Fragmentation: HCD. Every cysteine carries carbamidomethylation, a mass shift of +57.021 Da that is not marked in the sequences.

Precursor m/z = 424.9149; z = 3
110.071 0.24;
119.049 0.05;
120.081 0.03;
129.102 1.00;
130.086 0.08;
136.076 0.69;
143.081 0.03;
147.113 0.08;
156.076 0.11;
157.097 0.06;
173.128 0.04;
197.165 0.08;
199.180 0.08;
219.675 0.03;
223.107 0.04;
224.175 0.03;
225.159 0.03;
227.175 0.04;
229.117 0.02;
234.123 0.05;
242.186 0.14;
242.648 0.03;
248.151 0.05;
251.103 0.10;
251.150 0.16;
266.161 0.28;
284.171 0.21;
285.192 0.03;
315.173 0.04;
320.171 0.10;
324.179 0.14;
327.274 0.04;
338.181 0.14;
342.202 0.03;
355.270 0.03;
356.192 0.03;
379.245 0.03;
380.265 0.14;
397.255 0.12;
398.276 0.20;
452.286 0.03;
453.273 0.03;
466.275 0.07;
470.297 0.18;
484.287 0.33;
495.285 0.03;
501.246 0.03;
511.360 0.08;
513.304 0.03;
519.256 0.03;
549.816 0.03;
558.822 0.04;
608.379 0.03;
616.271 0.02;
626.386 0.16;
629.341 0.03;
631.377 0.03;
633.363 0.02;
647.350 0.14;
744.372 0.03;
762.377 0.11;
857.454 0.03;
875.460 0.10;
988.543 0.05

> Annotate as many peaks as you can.
147.113 y1, 284.171 y2, 397.255 y3, 484.287 y4, 242.648 y4(2+), 647.350 y5, 324.179 y5(2+), 762.377 y6, 875.460 y7, 988.543 y8, 129.102 y1-H2O, 130.086 y1-NH3, 266.161 y2-H2O, 379.245 y3-H2O, 466.275 y4-H2O, 629.341 y5-H2O, 315.173 y5-H2O(2+), 744.372 y6-H2O, 857.454 y7-H2O, 199.180 LL-CO internal, 223.107 YS-CO internal, 227.175 LL internal, 229.117 LD internal, 251.103 YS internal, 251.150 LH internal, 320.171 SLH-H2O internal, 338.181 SLH internal, 342.202 LLD internal, 501.246 YSLH internal, 110.071 Imm-H, 136.076 Imm-Y

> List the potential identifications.
  KRLLDYSLHK (confidence 0.90)

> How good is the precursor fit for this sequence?
Using the theoretical m/z of 424.9189, one obtains an error of -9.5 ppm.

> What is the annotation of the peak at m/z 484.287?
m/z 484.287 is assigned as y4, that is, the last 4 residues (SLHK), charge 1+.